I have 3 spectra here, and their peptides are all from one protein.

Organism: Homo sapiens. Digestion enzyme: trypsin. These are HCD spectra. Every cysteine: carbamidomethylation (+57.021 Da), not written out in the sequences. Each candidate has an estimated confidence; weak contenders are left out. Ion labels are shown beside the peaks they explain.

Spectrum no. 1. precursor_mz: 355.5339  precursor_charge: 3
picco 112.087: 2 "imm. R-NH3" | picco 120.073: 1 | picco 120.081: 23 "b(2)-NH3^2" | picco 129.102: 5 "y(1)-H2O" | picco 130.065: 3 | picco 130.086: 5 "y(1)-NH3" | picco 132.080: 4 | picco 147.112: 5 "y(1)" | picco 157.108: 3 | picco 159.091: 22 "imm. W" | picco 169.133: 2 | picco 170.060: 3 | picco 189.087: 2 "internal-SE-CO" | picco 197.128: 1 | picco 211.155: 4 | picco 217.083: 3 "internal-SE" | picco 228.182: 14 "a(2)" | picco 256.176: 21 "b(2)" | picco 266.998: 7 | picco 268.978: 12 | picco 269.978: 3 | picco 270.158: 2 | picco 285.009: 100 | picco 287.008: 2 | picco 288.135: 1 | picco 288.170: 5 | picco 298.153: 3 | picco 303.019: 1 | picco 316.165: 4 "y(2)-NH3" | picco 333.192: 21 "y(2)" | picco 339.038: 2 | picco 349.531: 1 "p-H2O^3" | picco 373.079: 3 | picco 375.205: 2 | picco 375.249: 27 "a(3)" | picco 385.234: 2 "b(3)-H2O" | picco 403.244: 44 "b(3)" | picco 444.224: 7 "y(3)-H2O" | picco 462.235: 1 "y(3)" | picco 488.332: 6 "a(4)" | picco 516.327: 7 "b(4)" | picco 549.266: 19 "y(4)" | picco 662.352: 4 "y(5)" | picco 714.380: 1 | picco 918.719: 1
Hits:
#1 RVFLSEWK - 99%

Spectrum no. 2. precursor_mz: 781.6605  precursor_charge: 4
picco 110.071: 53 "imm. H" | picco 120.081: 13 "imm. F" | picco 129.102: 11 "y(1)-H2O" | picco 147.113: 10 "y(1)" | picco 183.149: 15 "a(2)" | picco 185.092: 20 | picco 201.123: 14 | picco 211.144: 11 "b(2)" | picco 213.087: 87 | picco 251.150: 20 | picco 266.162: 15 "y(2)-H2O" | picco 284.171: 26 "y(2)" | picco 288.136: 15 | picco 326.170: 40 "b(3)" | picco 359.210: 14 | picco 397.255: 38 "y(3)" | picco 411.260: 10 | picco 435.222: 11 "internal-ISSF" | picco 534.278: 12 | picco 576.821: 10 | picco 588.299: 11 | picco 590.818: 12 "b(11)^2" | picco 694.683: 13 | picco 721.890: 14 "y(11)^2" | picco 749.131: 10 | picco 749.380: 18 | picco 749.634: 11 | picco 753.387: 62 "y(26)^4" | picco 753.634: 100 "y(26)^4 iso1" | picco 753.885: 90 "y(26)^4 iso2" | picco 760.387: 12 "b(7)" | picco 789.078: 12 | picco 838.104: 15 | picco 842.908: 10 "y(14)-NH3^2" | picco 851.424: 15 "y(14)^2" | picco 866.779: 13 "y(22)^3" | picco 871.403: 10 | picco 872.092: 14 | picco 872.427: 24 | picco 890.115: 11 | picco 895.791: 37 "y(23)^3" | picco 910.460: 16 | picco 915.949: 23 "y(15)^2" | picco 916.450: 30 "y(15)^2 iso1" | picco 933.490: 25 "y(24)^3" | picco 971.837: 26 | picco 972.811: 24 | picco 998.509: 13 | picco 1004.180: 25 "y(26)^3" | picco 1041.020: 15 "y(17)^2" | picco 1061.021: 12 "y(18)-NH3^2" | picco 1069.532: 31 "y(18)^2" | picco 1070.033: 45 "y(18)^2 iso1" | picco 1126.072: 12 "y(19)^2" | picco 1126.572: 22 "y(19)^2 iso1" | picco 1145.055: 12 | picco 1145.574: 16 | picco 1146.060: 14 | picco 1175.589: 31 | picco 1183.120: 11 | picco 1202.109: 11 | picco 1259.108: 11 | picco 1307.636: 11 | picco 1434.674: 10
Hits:
#1 IPDISSFLLGHIEGSDMVRFHLFDIHK - 99%

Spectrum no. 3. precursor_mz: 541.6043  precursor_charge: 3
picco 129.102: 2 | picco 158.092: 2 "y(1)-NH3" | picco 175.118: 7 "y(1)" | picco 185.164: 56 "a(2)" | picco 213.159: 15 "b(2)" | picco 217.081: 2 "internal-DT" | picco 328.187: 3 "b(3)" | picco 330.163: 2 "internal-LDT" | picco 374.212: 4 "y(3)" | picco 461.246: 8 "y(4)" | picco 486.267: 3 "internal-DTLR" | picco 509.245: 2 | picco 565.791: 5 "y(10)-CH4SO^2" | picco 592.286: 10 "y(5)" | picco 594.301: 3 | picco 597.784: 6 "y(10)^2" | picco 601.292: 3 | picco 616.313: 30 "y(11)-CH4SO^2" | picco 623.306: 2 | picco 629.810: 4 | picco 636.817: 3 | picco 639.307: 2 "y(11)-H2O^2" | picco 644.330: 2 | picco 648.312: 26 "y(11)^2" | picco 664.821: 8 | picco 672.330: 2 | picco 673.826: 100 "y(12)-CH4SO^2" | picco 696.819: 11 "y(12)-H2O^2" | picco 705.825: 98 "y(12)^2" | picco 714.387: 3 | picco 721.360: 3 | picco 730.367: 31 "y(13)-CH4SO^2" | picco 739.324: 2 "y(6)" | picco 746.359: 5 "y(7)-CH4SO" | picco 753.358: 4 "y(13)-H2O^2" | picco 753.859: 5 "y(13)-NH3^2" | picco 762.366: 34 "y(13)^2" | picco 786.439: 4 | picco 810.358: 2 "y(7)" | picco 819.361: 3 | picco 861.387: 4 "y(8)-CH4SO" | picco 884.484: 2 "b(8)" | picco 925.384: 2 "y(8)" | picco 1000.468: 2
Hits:
#1 VLDTLRDAM[+15.9949]MSQAR - 95%

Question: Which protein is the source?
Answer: Protein O-mannose kinase (POMK, Q9H5K3).

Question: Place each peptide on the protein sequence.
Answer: RVFLSEWK (94-101), IPDISSFLLGHIEGSDMVRFHLFDIHK (285-311), VLDTLRDAMMSQAR (334-347).

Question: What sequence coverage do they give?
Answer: Coverage 14% (49/350 residues).